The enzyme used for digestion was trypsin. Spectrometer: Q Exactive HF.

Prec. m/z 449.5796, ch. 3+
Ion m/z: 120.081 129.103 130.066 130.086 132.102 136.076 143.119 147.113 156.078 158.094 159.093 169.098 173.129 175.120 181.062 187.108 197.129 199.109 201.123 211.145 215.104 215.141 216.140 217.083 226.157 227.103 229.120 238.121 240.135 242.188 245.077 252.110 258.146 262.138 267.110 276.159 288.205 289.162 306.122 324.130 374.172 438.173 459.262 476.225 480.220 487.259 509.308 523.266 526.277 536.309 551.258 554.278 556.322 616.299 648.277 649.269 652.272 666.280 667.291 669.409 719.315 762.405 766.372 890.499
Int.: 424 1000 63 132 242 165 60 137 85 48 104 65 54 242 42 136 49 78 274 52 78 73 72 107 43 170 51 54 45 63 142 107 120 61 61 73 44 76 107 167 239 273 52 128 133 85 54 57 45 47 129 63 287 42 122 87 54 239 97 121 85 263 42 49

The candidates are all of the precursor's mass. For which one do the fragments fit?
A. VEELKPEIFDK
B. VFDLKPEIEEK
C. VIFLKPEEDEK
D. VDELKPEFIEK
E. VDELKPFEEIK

Choice D, VDELKPEFIEK. b and y ions matched in the spectrum: 3 for A, 2 for B, 3 for C, 6 for D and 4 for E.

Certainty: 0.99
Assignments: y1 +K = 147.113, y2 +E = 276.159, y4 +FI = 536.309, y6 +PE = 762.405, y7 +K = 890.499, b2 +VD = 215.104, y1-18 = 129.103, y1-17 = 130.086, y2-18 = 258.146, y2-17^2 = 130.066, a2 = 187.108, F immonium = 120.081